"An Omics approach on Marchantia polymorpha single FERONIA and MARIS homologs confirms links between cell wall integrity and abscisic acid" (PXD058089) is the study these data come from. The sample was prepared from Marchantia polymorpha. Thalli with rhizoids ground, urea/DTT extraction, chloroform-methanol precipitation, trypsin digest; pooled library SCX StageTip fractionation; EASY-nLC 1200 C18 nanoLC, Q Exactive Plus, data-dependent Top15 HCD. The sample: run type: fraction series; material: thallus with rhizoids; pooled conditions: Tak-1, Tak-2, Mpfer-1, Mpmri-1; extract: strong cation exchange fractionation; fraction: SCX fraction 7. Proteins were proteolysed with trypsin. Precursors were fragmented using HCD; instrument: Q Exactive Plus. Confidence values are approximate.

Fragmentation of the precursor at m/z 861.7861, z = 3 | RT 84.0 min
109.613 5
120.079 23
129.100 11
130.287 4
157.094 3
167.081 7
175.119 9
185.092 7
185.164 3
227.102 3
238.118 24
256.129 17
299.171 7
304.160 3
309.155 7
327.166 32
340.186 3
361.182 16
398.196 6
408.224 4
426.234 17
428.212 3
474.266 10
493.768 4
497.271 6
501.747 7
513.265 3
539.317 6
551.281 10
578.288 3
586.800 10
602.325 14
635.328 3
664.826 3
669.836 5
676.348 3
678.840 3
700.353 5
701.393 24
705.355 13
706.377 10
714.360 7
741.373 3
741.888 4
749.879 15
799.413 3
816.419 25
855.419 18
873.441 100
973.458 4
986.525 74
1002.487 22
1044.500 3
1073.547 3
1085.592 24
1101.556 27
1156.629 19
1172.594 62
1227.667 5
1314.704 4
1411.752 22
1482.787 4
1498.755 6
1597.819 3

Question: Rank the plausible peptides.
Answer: KPEISDNAFVAPSAAVIGDVQIGER
Est. probability: 0.99
Next best: none found

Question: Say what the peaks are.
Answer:
120.079 → immonium F
167.081 → internal PS-H2O
175.119 → y1
185.092 → internal PS
227.102 → internal PE
238.118 → internal APS-H2O
256.129 → internal APS
299.171 → internal QIG
304.160 → y2
327.166 → internal APSA
340.186 → internal PEI
361.182 → y3
426.234 → internal PSAAV
428.212 → b8++
474.266 → y4
493.768 → y9++
501.747 → b9++
539.317 → internal PSAAVI
551.281 → b10++
578.288 → b11-NH3++
586.800 → b11++
602.325 → y5
635.328 → b12++
669.836 → b13-H2O++
678.840 → b13++
701.393 → y6
705.355 → b14-H2O++
706.377 → y14++
714.360 → b14++
741.373 → b15-NH3++
749.879 → b15++
799.413 → b16++
816.419 → y7
855.419 → b8
873.441 → y8
986.525 → y9
1002.487 → b9
1085.592 → y10
1101.556 → b10
1156.629 → y11
1172.594 → b11
1227.667 → y12
1314.704 → y13
1411.752 → y14
1482.787 → y15
1498.755 → b15
1597.819 → b16

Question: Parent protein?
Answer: Uncharacterized protein (AXG93_1052s1320, A0A176VU33), residues 52 to 76.

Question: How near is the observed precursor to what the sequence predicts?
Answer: Calc. m/z 861.7853, error +0.9 ppm.

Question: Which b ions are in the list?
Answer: b8, b9, b10, b11, b12, b13, b14, b15 and b16.